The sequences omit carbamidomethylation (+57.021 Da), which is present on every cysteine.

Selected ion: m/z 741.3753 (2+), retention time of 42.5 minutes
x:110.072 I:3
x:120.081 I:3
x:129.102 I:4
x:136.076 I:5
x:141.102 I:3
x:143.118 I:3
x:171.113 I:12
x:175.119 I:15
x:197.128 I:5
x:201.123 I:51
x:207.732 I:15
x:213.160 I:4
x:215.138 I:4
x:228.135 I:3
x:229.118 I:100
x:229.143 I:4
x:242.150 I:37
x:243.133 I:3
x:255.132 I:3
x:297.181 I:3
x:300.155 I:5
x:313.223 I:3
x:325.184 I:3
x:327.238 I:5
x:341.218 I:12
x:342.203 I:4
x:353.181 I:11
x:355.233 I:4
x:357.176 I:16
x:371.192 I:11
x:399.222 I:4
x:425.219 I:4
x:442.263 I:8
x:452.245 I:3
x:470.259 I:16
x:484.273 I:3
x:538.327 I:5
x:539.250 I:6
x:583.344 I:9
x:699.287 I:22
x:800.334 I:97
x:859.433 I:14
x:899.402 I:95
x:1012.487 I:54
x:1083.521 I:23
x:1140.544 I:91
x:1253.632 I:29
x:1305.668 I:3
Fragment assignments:
* 175.12 = y1 +R
* 425.22 = y3 +SY
* 539.25 = y4 +N
* 699.29 = y5 +C
* 800.33 = y6 +T
* 899.40 = y7 +V
* 1012.49 = y8 +L
* 1083.52 = y9 +A
* 1140.54 = y10 +G
* 1253.63 = y11 +I
* 229.12 = b2 +VE
* 342.20 = b3 +I
* 399.22 = b4 +G
* 470.26 = b5 +A
* 583.34 = b6 +L
* 452.25 = b5-H2O
* 201.12 = a2
* 442.26 = a5
* 143.12 = IG-CO internal
* 171.11 = IG internal
* 213.16 = LV internal
* 215.14 = EI-CO internal
* 242.15 = IGA internal
* 243.13 = EI internal
* 300.16 = EIG internal
* 341.22 = GALV internal
* 355.23 = IGAL internal
* 371.19 = EIGA internal
* 136.08 = imm(Y)
Possible sequences:
1) VEIGALVTCNSYR, secure
Mods: only the fixed ones | Explained intensity: 87% | Bond coverage: 10 of 12 | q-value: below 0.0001 | Protein's organism: Amycolatopsis mediterranei | Order taken from the database: V1-E2, S11-Y12

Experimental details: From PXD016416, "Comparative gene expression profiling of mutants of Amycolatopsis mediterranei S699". The sample is from Amycolatopsis mediterranei S699. Conditions of this sample: material: cells. Protease for the digest: trypsin. Mass spectrometer used: Q Exactive.